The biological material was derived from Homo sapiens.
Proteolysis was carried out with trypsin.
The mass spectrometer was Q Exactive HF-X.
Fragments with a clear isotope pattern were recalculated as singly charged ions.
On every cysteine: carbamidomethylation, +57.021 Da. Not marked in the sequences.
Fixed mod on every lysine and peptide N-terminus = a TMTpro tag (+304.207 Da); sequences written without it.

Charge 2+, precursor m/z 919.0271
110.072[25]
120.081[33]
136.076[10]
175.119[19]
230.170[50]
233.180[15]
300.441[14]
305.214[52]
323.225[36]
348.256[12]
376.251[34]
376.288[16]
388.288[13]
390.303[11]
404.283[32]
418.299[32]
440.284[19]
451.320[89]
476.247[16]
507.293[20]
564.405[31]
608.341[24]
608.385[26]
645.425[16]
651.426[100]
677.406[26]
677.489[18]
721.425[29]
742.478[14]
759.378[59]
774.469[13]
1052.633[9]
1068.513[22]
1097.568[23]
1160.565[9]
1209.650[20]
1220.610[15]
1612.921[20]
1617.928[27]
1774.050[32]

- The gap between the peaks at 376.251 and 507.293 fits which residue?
  The spacing comes out at 131.042. That corresponds to methionine (M), residue mass 131.040.

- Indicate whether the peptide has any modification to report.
  Yes. On the peptide: oxidation on M5.

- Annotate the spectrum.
  y1 +K at 451.320 | y2 +I at 564.405 | y3 +L at 677.489 | b1 +A at 376.251 | b2 +M at 507.293 | b3 +T at 608.341 | b4 +L at 721.425 | b7 +M[Oxidation]EY at 1160.565 | y6-CH4SO at 1052.633 | b8-CH4SO at 1209.650 | a1 at 348.256 | immonium Y at 136.076 | intact tag at 305.214

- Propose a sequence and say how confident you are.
  AMTLM[Oxidation]EYLIK (confidence 0.99)

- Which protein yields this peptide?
  Epsin-1 (EPN1, Q9Y6I3), residues 77 to 86.

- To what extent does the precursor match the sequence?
  The m/z calculates to 919.0266, so the error is +0.6 ppm.

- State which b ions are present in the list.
  b1, b2, b3, b4 and b7.